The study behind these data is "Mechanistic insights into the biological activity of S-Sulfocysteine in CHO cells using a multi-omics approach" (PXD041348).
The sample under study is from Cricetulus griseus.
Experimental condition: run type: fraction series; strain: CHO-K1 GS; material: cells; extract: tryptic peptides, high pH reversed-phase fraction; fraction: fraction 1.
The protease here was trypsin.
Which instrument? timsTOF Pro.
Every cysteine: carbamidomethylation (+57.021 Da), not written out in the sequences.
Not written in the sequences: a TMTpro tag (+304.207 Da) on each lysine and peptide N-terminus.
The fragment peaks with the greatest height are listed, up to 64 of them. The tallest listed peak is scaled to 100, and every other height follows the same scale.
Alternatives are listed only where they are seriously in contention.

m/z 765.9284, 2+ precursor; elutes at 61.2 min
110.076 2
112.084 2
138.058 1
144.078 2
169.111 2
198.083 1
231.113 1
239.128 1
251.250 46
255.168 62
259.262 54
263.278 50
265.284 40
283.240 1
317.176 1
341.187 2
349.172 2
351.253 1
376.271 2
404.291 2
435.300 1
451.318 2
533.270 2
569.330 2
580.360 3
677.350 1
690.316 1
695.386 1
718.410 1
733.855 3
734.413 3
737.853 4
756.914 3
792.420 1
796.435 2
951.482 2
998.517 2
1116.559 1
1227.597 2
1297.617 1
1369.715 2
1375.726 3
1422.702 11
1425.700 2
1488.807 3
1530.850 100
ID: VETTTDEK
Conf.: likely, 80%
Also possible: none of these, long shot, 20%
Neutral mass: 1529.842 Da
Ions assigned:
y1: 451.318
y2: 580.360
y3: 695.386
prec-H2O++: 756.914
y4: 796.435
b6: 951.482
prec: 1530.850